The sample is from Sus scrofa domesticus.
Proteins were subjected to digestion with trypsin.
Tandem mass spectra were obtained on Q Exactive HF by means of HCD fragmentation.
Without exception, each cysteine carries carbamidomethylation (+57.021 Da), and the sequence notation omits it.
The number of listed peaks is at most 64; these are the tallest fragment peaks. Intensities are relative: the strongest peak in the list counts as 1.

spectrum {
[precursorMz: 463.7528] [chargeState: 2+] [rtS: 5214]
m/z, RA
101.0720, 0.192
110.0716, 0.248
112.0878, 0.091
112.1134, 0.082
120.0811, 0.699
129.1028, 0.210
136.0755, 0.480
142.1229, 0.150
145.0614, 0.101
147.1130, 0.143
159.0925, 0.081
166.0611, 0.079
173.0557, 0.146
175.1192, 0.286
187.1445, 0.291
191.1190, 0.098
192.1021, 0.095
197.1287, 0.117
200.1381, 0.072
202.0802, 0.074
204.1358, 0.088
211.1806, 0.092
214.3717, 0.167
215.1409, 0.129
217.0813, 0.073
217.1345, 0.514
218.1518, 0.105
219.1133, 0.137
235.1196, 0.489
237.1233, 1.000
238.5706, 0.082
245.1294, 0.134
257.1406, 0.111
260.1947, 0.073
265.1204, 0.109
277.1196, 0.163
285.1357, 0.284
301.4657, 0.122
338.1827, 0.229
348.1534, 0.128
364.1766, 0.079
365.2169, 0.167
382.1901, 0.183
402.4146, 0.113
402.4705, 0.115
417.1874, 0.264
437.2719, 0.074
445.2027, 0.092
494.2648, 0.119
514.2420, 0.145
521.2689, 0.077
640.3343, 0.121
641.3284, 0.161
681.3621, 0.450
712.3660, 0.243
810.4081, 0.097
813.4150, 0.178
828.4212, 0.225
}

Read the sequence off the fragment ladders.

Precursor: m/z 463.7528; charge: 2+; neutral mass: 925.491 Da.

y ladder as read from the C-terminus, with water plus a proton (19.018) as the base:
y1 147.1130: +128.0952 = K
y2 218.1518: +71.0388 = A
y3 365.2169: +147.0651 = F
y4 494.2648: +129.0479 = E
y5 641.3284: +147.0636 = F
y6 712.3660: +71.0376 = A
y7 813.4150: +101.0490 = T
Difference between MH+ and the last y ion: 113.08 = L/I

This spectrum was matched to LTAFEFAK, which has a computed mass of 925.491 Da. These steps cannot tell L from I.

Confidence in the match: 99%
Peak assignments:
  120.0811 F immonium
  129.1028 y1-H2O
  147.1130 y1
  187.1445 a2
  197.1287 b2-H2O
  200.1381 y2-H2O
  215.1409 b2
  218.1518 y2
  348.1534 int AFE
  365.2169 y3
  494.2648 y4
  641.3284 y5
  712.3660 y6
  813.4150 y7